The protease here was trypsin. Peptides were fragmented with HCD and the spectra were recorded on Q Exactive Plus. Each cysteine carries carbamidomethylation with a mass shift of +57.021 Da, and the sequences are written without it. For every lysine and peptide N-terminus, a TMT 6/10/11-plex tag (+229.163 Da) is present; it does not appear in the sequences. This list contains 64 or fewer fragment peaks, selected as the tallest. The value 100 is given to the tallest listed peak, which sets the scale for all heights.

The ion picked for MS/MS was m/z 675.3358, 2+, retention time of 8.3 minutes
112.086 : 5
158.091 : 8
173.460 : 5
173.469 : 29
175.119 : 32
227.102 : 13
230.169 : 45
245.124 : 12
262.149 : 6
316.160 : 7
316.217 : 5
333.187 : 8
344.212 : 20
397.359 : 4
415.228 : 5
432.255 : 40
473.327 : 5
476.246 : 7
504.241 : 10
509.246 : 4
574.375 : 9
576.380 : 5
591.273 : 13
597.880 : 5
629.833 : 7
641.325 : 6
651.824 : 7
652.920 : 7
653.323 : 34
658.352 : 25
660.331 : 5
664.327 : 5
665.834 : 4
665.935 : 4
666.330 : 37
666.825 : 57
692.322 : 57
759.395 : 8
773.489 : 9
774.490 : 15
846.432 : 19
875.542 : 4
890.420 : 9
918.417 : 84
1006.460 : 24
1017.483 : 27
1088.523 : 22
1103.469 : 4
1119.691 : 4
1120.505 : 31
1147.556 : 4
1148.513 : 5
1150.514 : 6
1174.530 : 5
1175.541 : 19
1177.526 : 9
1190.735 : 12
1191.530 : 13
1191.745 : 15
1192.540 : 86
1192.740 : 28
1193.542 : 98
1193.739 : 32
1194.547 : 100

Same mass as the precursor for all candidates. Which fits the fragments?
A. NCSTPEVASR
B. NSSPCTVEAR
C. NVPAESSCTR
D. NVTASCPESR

Answer: A (NCSTPEVASR). How many b and y ions does each candidate match? 16 for A, 4 for B, 4 for C and 6 for D.

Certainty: very strong
Peak annotations:
175.119	y1
262.149	y2
333.187	y3
432.255	y4
658.352	y6
759.395	y7
846.432	y8
1006.460	y9
344.212	b1
504.241	b2
591.273	b3
692.322	b4
918.417	b6
1017.483	b7
1088.523	b8
1175.541	b9
158.091	y1-17
245.124	y2-17
316.160	y3-17
415.228	y4-17
641.325	y6-17
316.217	a1
476.246	a2
664.327	a4
890.420	a6
1147.556	a9
666.330	precursor-18(2+)
666.825	precursor-17(2+)
227.102	internal PE
112.086	imm(R-17)
230.169	whole tag